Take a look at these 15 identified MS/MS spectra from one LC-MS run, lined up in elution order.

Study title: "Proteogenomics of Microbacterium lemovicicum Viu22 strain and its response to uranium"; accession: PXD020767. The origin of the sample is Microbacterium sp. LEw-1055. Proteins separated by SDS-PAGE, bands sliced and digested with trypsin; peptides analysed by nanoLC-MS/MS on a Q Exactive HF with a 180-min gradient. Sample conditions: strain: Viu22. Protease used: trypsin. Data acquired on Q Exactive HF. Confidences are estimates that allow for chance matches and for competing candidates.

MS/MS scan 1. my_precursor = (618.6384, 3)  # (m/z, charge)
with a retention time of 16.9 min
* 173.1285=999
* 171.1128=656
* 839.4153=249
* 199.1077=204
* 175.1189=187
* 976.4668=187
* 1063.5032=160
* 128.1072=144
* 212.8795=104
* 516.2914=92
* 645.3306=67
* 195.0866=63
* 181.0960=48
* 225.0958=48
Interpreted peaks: 173.1285 is a2, 171.1128 is int(PT-CO), 839.4153 is y7, 199.1077 is int(PT), 175.1189 is y1, 976.4668 is y8, 1063.5032 is y9, 516.2914 is y4, 645.3306 is y5, 195.0866 is int(GH), 181.0960 is int(PT-H2O)
Peptide candidates: {"SIPTPTGHSHGHENNIR": "90%"}
Matched intensity: 91%

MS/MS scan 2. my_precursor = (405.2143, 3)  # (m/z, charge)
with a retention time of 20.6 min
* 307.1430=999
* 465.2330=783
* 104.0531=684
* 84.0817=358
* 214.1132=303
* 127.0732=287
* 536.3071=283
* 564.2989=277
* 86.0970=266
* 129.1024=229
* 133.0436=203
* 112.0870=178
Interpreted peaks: 307.1430 is y2, 465.2330 is b4, 104.0531 is imm. M, 84.0817 is imm. K-NH3, 536.3071 is a5, 564.2989 is b5, 86.0970 is imm. L/I, 129.1024 is y1-H2O, 133.0436 is imm. C(cam), 112.0870 is imm. R-NH3
Peptide candidates: {"RHGNVMVIC[Carbamidomethyl]K": "90%"}
Matched intensity: 88%

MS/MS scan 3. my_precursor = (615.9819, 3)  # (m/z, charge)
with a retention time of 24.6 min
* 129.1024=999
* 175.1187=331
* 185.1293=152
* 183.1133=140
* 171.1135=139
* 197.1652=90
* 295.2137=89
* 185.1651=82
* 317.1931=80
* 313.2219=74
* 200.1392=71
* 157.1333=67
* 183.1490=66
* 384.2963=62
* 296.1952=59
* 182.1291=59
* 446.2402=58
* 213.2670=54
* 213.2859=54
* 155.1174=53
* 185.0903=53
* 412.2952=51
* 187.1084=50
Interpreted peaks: 175.1187 is y1, 183.1133 is b2-NH3, 295.2137 is b3-H2O, 317.1931 is y3, 313.2219 is b3, 200.1392 is b2, 384.2963 is a4, 296.1952 is b3-NH3, 182.1291 is b2-H2O, 446.2402 is y4, 412.2952 is b4
Peptide candidates: {"KALVSPTSSDEEREAAR": "90%"}
Matched intensity: 37%

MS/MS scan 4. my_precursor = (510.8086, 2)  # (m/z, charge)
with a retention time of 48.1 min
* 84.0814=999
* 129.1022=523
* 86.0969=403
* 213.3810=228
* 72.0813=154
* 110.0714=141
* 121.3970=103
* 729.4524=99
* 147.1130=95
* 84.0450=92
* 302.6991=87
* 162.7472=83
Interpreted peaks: 84.0814 is imm. K-NH3, 129.1022 is y1-H2O, 86.0969 is imm. L/I, 72.0813 is imm. V, 729.4524 is y7, 147.1130 is y1, 84.0450 is imm. E-H2O
Peptide candidates: {"KYAEVLGLK": "90%"}
Matched intensity: 79%

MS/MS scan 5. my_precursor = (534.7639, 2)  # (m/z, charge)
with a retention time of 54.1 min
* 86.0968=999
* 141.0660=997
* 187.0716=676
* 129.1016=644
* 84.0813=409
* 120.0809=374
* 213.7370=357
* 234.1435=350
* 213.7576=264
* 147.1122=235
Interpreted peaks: 86.0968 is imm. L/I, 187.0716 is b2, 129.1016 is y1-H2O, 84.0813 is imm. K-NH3, 120.0809 is imm. F, 234.1435 is y2, 147.1122 is y1
Peptide candidates: {"ADSSFDIVSK": "90%"}
Matched intensity: 69%

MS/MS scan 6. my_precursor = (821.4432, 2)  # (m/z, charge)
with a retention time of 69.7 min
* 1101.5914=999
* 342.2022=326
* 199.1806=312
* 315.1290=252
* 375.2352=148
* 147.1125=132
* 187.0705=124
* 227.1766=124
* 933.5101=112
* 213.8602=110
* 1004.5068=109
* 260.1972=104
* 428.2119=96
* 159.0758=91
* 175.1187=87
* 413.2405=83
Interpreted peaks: 1101.5914 is y11, 342.2022 is b3, 199.1806 is a2, 315.1290 is int(DAQ), 375.2352 is y3, 187.0705 is int(DA), 227.1766 is b2, 933.5101 is y9, 428.2119 is int(LDAQ), 159.0758 is int(AS), 175.1187 is y1, 413.2405 is b4
Peptide candidates: {"LLDAQPAIASTADVTR": "90%"}
Matched intensity: 86%

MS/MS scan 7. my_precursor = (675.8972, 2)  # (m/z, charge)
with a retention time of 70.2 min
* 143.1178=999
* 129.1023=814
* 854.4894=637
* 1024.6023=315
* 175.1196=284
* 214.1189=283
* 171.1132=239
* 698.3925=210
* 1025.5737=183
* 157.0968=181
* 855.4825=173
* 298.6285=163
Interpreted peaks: 143.1178 is int(GI-CO), 129.1023 is a2, 854.4894 is y9, 1024.6023 is y11, 175.1196 is y1, 214.1189 is b3, 171.1132 is int(GI), 698.3925 is y7, 157.0968 is b2
Peptide candidates: {"GVGIGLGVAQGPVAR": "90%"}
Matched intensity: 88%

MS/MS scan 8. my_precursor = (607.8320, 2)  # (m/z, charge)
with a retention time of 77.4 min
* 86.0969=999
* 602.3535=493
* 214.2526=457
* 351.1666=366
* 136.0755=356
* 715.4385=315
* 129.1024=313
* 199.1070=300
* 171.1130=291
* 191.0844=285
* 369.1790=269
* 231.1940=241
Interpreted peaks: 86.0969 is imm. L/I, 602.3535 is y5, 351.1666 is b4-H2O, 715.4385 is y6, 129.1024 is y1-H2O, 171.1130 is int(AV), 369.1790 is b4
Peptide candidates: {"[Gln->pyro-Glu]-QAVSMIDAIRK": "90%"}
Matched intensity: 65%

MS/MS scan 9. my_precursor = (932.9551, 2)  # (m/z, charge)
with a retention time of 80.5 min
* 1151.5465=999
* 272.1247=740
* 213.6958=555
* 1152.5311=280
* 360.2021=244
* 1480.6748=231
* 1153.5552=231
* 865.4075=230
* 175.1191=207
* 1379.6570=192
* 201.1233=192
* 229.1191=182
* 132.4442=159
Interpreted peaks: 1151.5465 is y10, 272.1247 is b3, 360.2021 is y3, 175.1191 is y1, 1379.6570 is y12, 201.1233 is int(DL-CO), 229.1191 is int(DL)
Peptide candidates: {"VGDLTDLGTQFQETGQR": "90%"}
Matched intensity: 62%

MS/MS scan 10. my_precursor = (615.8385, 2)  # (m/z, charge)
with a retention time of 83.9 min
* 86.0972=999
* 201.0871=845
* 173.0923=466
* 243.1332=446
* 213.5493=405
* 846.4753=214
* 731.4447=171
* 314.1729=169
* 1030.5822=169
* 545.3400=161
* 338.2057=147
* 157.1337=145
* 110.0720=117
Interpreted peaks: 86.0972 is imm. L/I, 201.0871 is b2, 173.0923 is a2, 243.1332 is int(EL), 846.4753 is y8, 731.4447 is y7, 314.1729 is b3, 1030.5822 is y10, 545.3400 is y5
Peptide candidates: {"AELADSVASVLR": "90%"}
Matched intensity: 82%

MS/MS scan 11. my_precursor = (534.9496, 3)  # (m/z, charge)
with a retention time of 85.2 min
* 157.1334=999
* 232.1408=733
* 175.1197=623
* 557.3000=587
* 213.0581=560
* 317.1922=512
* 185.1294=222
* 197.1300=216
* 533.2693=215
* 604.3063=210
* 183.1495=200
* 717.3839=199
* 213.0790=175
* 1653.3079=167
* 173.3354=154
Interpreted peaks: 157.1334 is a2, 175.1197 is y1, 557.3000 is y11-H2O^2, 317.1922 is y3, 185.1294 is b2, 533.2693 is y5, 604.3063 is y6, 717.3839 is y7
Peptide candidates: {"ALEGTTAIELATDAAR": "90%"}
Matched intensity: 62%

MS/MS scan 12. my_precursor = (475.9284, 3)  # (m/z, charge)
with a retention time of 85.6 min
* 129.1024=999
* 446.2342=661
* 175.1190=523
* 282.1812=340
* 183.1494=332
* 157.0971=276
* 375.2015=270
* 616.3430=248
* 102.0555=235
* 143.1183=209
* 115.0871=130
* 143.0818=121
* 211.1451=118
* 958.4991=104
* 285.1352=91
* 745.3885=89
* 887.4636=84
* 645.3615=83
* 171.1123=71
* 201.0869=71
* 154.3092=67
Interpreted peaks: 129.1024 is a2, 446.2342 is y4, 175.1190 is y1, 282.1812 is int(PLA), 183.1494 is int(PL-CO), 157.0971 is b2, 375.2015 is y3, 616.3430 is y6, 102.0555 is imm. E, 143.1183 is int(GL-CO), 115.0871 is int(AA-CO), 143.0818 is int(AA), 211.1451 is int(PL), 958.4991 is y10, 745.3885 is y7, 887.4636 is y9, 171.1123 is int(GL), 201.0869 is int(AE)
Peptide candidates: {"GVTPLAAAEGLAAER": "99%"}
Matched intensity: 95%

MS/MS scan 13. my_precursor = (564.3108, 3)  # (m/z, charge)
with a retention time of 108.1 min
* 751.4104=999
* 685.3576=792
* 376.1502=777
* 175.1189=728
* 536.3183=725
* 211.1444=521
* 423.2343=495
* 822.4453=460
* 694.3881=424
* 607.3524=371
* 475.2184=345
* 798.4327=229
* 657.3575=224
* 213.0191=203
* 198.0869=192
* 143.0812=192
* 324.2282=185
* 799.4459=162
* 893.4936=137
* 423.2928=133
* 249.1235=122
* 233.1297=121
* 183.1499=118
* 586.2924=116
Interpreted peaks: 751.4104 is y7, 685.3576 is b6, 376.1502 is int(PYD), 175.1189 is y1, 536.3183 is y4, 211.1444 is int(PL), 423.2343 is y3, 822.4453 is y8, 694.3881 is y6, 607.3524 is y5, 475.2184 is b4, 798.4327 is b7, 657.3575 is y13-H2O^2, 143.0812 is int(AA), 324.2282 is int(PLI), 249.1235 is int(TF), 183.1499 is int(PL-CO)
Peptide candidates: {"VPYDPLIAAGSAITFR": "99%"}
Matched intensity: 88%

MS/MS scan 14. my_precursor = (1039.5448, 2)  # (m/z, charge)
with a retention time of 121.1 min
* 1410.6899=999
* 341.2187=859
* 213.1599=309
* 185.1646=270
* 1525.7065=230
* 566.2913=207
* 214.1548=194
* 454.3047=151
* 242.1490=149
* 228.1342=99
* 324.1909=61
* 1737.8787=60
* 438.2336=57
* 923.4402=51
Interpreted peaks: 1410.6899 is y12, 341.2187 is b3, 213.1599 is b2, 185.1646 is a2, 1525.7065 is y13, 566.2913 is y4, 214.1548 is int(QL-CO), 454.3047 is b4, 242.1490 is int(QL), 228.1342 is int(VQ), 324.1909 is b3-NH3, 1737.8787 is y15, 923.4402 is y7
Peptide candidates: {"IVQLVDPGSFVELDEYVR": "90%"}
Matched intensity: 98%

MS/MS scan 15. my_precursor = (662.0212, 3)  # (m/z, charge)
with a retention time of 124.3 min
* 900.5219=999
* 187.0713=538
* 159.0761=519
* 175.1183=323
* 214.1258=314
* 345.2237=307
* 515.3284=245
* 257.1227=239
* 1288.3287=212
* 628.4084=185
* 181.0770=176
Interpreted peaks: 900.5219 is y9, 187.0713 is b2, 159.0761 is a2, 175.1183 is y1, 345.2237 is y3, 515.3284 is y5, 257.1227 is int(ANA), 628.4084 is y6
Peptide candidates: {"DADTAAAVANAIGSQLAVAVR": "90%"}
Matched intensity: 83%